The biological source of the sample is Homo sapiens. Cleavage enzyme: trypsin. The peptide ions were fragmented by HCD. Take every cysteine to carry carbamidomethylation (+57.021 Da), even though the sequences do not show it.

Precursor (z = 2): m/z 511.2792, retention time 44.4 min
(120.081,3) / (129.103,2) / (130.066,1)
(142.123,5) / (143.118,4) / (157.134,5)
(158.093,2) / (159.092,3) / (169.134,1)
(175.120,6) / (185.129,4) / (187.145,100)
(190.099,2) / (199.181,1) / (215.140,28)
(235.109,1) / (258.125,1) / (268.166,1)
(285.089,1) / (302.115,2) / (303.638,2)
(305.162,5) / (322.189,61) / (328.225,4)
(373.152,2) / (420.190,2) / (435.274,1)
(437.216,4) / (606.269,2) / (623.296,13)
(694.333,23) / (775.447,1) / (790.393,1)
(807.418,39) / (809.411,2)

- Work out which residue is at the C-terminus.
  Residue: arginine (R).

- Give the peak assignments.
  y_1 175.120 | y_2 322.189 | y_3 437.216 | y_4 623.296 | y_5 694.333 | y_6 807.418 | b_2 215.140 | b_3 328.225 | y_1-NH3 158.093 | y_2-NH3 305.162 | y_3-NH3 420.190 | y_4-NH3 606.269 | y_4-NH3++ 303.638 | y_6-NH3 790.393 | a_2 187.145 | internal IA-CO 157.134 | internal IA 185.129 | internal AW 258.125 | internal WD 302.115 | internal AWD 373.152 | immonium F 120.081 | immonium W 159.092

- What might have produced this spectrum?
  TIIAWDFR
Reliability: 99%

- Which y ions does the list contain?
  y1, y2, y3, y4, y5 and y6.